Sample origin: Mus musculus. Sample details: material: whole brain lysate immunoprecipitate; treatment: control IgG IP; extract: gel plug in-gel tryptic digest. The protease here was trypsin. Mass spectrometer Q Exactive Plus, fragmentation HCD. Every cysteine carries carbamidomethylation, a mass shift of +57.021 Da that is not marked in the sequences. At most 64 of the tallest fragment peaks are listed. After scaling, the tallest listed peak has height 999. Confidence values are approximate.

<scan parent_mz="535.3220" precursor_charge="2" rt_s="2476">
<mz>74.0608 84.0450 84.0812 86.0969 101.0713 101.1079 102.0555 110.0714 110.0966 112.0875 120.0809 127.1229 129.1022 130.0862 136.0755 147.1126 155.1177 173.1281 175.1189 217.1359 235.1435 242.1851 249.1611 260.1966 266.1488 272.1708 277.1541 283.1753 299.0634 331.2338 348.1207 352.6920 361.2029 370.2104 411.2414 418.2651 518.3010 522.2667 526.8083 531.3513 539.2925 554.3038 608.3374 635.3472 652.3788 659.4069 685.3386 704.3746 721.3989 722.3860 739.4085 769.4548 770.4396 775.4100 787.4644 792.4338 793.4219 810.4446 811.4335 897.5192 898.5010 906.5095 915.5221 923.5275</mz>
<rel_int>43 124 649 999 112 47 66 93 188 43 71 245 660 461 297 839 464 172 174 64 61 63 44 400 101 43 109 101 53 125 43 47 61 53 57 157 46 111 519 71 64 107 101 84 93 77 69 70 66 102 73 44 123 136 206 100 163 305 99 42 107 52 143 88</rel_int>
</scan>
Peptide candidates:
  (+26.02)-KQQQLSALK (confidence 90%)
PTMs: an acetaldehyde adduct on the N-terminus; Calculated monoisotopic mass: 1068.6291 Da; Precursor mass error: +0.3 ppm; Backbone bonds with an ion: 8 of 8; Source protein: Myosin-10 (Myh10, Q61879); Position in protein: 809-817; Species: Mus musculus; Stretches of unproven order: none
Peak annotations: 84.0450 [imm Q-NH3], 84.0812 [imm K-NH3], 86.0969 [imm L/I], 101.0713 [imm Q], 101.1079 [imm K], 127.1229 [a1], 129.1022 [y1-H2O], 130.0862 [y1-NH3], 147.1126 [y1], 155.1177 [b1], 242.1851 [y2-H2O], 260.1966 [y2], 266.1488 [b2-NH3], 283.1753 [b2], 331.2338 [y3], 361.2029 [b6-H2O^2+], 370.2104 [b6^2+], 418.2651 [y4], 522.2667 [b4-NH3], 526.8083 [parent-NH3^2+], 531.3513 [y5], 539.2925 [b4], 635.3472 [b5-NH3], 652.3788 [b5], 659.4069 [y6], 721.3989 [b6-H2O], 722.3860 [b6-NH3], 739.4085 [b6], 769.4548 [y7-H2O], 770.4396 [y7-NH3], 787.4644 [y7], 792.4338 [b7-H2O], 793.4219 [b7-NH3], 810.4446 [b7], 897.5192 [y8-H2O], 898.5010 [y8-NH3], 906.5095 [b8-NH3], 915.5221 [y8], 923.5275 [b8]